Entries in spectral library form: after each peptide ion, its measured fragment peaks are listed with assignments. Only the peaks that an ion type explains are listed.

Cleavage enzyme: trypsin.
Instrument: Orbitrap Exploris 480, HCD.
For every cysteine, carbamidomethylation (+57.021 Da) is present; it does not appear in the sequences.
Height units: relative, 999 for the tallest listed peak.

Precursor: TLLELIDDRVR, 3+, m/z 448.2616
[102.0548,31] "immonium E"
[112.0868,15] "immonium R-NH3"
[175.1188,114] "y1"
[187.1438,742] "a2"
[197.1284,33] "b2-H2O"
[199.1804,67] "int LL-CO"
[215.1388,216] "b2"
[215.6468,48] "y3^2"
[227.1759,24] "int LL"
[243.1329,90] "int LE"
[273.1608,147] "y4^2"
[310.2118,23] "b3-H2O"
[330.6737,18] "y5^2"
[356.2180,27] "int LLE"
[387.2172,36] "y6^2"
[443.7591,173] "y7^2"
[499.2765,50] "y8-H2O^2"
[508.2799,280] "y8^2"
[545.3070,17] "y4"
[564.8216,999] "y9^2"
[621.3668,87] "y10^2"
[643.3163,48] "y5-NH3"
[660.3400,25] "y5"
[756.4012,30] "y6-NH3"
[869.4828,33] "y7-NH3"
Certainty: 0.99